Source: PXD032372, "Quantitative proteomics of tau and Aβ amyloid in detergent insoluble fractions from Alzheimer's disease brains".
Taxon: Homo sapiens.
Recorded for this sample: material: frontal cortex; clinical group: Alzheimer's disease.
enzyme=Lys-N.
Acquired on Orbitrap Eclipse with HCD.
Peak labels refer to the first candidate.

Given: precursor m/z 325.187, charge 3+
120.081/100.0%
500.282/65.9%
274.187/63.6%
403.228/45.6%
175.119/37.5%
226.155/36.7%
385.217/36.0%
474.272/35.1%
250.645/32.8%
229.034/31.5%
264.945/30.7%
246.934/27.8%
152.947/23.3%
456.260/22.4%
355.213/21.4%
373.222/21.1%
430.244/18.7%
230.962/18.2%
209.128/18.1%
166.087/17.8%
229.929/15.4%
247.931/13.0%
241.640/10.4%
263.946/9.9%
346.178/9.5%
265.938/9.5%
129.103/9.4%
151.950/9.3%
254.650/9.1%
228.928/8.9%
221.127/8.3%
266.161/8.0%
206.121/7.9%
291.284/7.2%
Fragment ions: 120.08 (imm. F); 500.28 (y4); 274.19 (y2); 403.23 (y3); 175.12 (y1); 226.16 (b2); 385.22 (y3-H2O); 474.27 (b4); 250.65 (y4(2+)); 456.26 (b4-H2O); 355.21 (b3-H2O); 373.22 (b3); 209.13 (b2-NH3); 241.64 (y4-H2O(2+)); 346.18 (internal PFT)
Best match: KPFTPEVR
Chance of being right: 99%
Mods: none; Elemental formula: C45H72N12O12; Matched intensity: 66%; Bonds covered: 6 of 7; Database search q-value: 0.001; Organism: Homo sapiens; Precursor neutral mass: 972.539 Da; Residues whose order the peaks leave open: K1-P2